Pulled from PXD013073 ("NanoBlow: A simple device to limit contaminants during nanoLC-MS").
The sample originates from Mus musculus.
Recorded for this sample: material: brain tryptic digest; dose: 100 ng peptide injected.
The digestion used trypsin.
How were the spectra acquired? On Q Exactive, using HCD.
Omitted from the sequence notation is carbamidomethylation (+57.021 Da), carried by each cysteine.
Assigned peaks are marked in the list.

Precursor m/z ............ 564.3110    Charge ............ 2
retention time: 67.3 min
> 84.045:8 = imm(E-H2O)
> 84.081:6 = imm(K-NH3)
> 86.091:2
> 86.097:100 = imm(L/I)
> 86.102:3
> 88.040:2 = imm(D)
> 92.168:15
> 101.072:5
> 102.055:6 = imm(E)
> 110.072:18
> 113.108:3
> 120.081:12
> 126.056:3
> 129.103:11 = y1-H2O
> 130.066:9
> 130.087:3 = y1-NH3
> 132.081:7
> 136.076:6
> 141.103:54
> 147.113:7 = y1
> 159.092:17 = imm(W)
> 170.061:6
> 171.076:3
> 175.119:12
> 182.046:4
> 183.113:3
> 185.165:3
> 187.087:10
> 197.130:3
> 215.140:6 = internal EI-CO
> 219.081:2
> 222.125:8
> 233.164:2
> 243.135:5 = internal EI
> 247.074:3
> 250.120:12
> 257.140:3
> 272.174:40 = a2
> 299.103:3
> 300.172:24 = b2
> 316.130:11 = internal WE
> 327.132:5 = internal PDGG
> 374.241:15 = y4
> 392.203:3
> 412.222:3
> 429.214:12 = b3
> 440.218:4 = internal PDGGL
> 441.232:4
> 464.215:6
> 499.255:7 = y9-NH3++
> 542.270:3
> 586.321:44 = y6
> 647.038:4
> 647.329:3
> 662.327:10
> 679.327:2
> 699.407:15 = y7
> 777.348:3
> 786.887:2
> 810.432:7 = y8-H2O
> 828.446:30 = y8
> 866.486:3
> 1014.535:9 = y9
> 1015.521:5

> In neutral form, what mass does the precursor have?
1126.607 Da, i.e. (m/z − 1.00728) × 2.

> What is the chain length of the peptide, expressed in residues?
Residues: 10.

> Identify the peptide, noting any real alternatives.
IWEIPDGGLK, probability 99%

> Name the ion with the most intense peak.
The peak at m/z 86.097 is the ion imm(L/I), which here means the immonium ion of leucine or isoleucine.

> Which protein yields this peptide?
Coronin-2B (Coro2b, Q8BH44), residues 114 to 123.

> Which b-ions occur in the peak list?
b2 and b3.

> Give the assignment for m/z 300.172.
At m/z 300.172 the ion is b2, which denotes the first 2 residues (IW), charge 1+.